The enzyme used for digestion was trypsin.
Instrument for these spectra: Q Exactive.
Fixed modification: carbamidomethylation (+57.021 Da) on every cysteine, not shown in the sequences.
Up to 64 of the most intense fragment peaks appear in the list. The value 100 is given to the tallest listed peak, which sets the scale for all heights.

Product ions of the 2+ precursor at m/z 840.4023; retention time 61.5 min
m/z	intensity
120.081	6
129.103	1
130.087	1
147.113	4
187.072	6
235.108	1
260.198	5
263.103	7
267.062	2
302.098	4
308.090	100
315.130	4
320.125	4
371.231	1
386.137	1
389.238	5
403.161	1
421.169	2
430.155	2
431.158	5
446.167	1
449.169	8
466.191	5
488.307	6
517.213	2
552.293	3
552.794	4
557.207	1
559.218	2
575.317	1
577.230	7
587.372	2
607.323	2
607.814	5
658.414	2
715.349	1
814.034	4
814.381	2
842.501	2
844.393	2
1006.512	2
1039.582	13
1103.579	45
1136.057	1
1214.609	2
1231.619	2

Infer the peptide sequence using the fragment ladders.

With m/z 840.4023 and charge 2+, the precursor has a neutral mass of 1678.790 Da.

y series, read from the C-terminus, beginning at water plus a proton (19.018):
y1 147.113: +128.095 = K
y2 260.198: +113.085 = L/I
y3 389.238: +129.040 = E
y4 488.307: +99.069 = V
y5 587.372: +99.065 = V
y6 658.414: +71.042 = A
y ion 1006.512: +348.098 = an unresolved gap
y ion 1103.579: +97.067 = P
y ion 1231.619: +128.040 = Q
Intact peptide (MH+) less the final y ion: 448.18 = an unresolved gap

From the N-terminus, the b series, with one proton (1.007) as its origin:
b2 263.103: +262.096 = tentatively D + F, or M + M, order unknown
b3 320.125: +57.022 = G
b4 449.169: +129.044 = E
b5 577.230: +128.061 = Q

Sequence with mass gaps: [262.096]GEQP[348.098]AVVELK. L stands for leucine or isoleucine, which have the same mass.

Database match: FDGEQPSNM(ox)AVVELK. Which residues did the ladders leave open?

Gap 262.096 -> FD (262.095)
Gap 348.098 -> SNM(ox) (348.110)
The peptide's calculated mass is 1678.787 Da.

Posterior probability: 99%
Peak assignments: 1103.579 y10, 1039.582 y10-CH4SO, 449.169 b4, 577.230 b5, 263.103 b2, 187.072 internal-GE, 488.307 y4, 120.081 immonium F, 431.158 b4-H2O, 389.238 y3, 607.814 y11-NH3 2+, 260.198 y2, 302.098 internal-DGE, 320.125 b3, 315.130 internal-GEQ, 147.113 y1, 552.293 y10 2+, 421.169 a4, 430.155 internal-DGEQ, 1214.609 y11-NH3, 1006.512 y9, 587.372 y5, 559.218 b5-H2O, 607.323 y11-H2O 2+, 1231.619 y11, 658.414 y6, 371.231 y3-H2O, 446.167 internal-PSNM(ox), 235.108 a2, 129.103 y1-H2O, 130.087 y1-NH3